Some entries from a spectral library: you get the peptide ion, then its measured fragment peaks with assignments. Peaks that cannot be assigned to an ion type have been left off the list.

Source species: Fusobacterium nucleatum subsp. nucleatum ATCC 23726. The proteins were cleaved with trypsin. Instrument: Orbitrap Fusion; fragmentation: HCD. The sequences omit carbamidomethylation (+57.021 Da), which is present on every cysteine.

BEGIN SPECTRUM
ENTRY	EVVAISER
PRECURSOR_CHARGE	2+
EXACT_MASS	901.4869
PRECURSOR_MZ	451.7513
102.055/183 (a1)
143.118/622 (int VA-CO)
157.134/100 (int AI-CO)
158.093/73 (y1-NH3)
171.113/142 (int VA)
175.119/423 (y1)
185.129/54 (int AI)
189.087/73 (int SE-CO)
201.124/911 (a2)
211.108/118 (b2-H2O)
217.082/165 (int SE)
229.119/246 (b2)
244.130/77 (y4-NH3++)
287.136/130 (y2-NH3)
304.162/68 (y2)
310.177/263 (b3-H2O)
374.168/182 (y3-NH3)
381.214/48 (b4-H2O)
391.194/526 (y3)
487.252/47 (y4-NH3)
504.279/538 (y4)
575.315/1000 (y5)
674.384/677 (y6)
END SPECTRUM
Probability: 99%

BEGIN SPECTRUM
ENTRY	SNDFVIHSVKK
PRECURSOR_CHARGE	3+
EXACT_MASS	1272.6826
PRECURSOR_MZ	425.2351
120.081/372 (Imm-F)
129.102/1000 (y1-H2O)
130.086/475 (y1-NH3)
147.113/501 (y1)
174.088/187 (a2)
185.056/141 (b2-NH3)
202.083/303 (b2)
275.208/124 (y2)
299.688/118 (y5++)
338.183/276 (int IHS)
350.220/81 (int VIH)
461.310/151 (y4)
598.369/143 (y5)
711.454/118 (y6)
END SPECTRUM
Probability: 99%

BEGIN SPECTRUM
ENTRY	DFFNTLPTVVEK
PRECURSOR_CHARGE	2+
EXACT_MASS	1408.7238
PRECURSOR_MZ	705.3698
129.102/179 (y1-H2O)
130.086/73 (y1-NH3)
147.113/179 (y1)
235.108/1000 (a2)
258.145/261 (y2-H2O)
263.103/348 (b2)
276.156/93 (y2)
280.166/159 (int PTV-H2O)
298.177/209 (int PTV)
336.701/50 (y6++)
345.156/116 (int FNT-H2O)
363.167/93 (int FNT)
375.224/194 (y3)
397.245/155 (int PTVV)
474.292/86 (y4)
526.288/128 (int PTVVE)
654.383/63 (y6-H2O)
672.393/921 (y6)
785.478/147 (y7)
886.525/108 (y8)
983.546/69 (y9-NH3)
1000.565/111 (y9)
END SPECTRUM
Probability: 99%